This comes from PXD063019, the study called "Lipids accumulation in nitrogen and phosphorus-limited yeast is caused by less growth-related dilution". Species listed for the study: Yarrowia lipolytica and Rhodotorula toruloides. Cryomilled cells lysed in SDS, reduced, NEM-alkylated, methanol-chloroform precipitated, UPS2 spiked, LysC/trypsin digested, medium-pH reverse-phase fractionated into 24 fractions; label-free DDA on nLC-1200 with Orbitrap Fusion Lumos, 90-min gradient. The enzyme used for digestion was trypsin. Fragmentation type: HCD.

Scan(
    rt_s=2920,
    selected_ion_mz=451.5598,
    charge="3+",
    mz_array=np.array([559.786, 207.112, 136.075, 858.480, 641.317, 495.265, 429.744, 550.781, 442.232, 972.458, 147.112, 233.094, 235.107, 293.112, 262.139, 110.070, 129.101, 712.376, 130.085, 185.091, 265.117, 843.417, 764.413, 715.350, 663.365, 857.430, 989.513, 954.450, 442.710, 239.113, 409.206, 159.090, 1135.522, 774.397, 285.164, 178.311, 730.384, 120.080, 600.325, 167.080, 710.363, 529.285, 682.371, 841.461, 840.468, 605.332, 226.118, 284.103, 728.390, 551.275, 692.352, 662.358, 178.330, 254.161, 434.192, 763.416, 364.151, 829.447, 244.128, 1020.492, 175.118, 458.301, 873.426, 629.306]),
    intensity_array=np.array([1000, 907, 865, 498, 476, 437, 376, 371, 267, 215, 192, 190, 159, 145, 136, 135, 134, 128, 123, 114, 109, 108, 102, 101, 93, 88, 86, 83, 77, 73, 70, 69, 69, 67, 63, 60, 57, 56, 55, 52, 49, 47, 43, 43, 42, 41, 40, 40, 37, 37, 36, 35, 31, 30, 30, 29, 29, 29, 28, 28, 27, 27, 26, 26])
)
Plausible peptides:
1. AYEMPRPVFDK [0.99]
Chemical formula: C62H93N15O17S | Explained intensity: 71% | Observed mass: 1351.658 Da
Fragment ions:
147.11	y1
262.14	y2
409.21	y3
605.33	y5
858.48	y7
429.74	y7(2+)
989.51	y8
495.27	y8(2+)
559.79	y9(2+)
641.32	y10(2+)
235.11	b2
364.15	b3
129.10	y1-H2O
130.09	y1-NH3
244.13	y2-H2O
840.47	y7-H2O
841.46	y7-NH3
550.78	y9-H2O(2+)
551.28	y9-NH3(2+)
207.11	a2
254.16	internal PR
265.12	internal YE-CO
293.11	internal YE
712.38	internal PRPVFD
120.08	F immonium
136.08	Y immonium